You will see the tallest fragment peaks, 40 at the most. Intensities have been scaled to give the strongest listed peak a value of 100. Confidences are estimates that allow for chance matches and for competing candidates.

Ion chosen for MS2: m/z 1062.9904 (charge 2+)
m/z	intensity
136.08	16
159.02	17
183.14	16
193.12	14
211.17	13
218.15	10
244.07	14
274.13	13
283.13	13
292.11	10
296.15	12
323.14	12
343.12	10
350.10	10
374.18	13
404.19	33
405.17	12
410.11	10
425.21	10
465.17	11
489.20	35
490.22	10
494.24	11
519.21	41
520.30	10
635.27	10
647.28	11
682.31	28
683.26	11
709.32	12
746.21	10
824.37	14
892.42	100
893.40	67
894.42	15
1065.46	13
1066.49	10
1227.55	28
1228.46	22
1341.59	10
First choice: GYFGSSWLYGDPLYDWAK
Confidence: 90%
Modifications: none; Chemical formula: C104H133N21O28; Theoretical neutral mass: 2123.9629 Da; Mass error: +1.6 ppm; Protein: MobA-like NTP transferase domain-containing protein (Tery_3106, Q10ZT5); Neutral mass: 2123.966 Da; Order not shown by the fragments: G1-G4, S5-L8, Y9-D11, P12-L13, A17-K18
Ions assigned:
136.08	16	imm Y
159.02	17	imm W
183.14	16	unknown
193.12	14	a2
211.17	13	unknown
218.15	10	y2
244.07	14	unknown
274.13	13	unknown
283.13	13	unknown
292.11	10	unknown
296.15	12	unknown
323.14	12	unknown
343.12	10	unknown
350.10	10	b3-H2O
374.18	13	unknown
404.19	33	y3
405.17	12	y3 iso1
410.11	10	unknown
425.21	10	b4
465.17	11	unknown
489.20	35	unknown
490.22	10	unknown
494.24	11	b5-H2O
519.21	41	y4
520.30	10	y4 iso1
635.27	10	unknown
647.28	11	unknown
682.31	28	y5
683.26	11	y5 iso1
709.32	12	unknown
746.21	10	unknown
824.37	14	unknown
892.42	100	y7
893.40	67	y7 iso1
894.42	15	unknown
1065.46	13	unknown
1066.49	10	unknown
1227.55	28	y10
1228.46	22	y10 iso1
1341.59	10	unknown

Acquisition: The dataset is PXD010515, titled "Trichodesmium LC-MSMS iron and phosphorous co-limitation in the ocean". Taxon: Trichodesmium erythraeum IMS101. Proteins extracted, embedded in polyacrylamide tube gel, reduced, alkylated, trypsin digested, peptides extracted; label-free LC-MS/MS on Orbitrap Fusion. Sample conditions: strain: IMS101. Digestion: trypsin. Tandem mass spectra were obtained on Orbitrap Fusion. Low-resolution MS/MS; allow 0.5 m/z on fragment masses.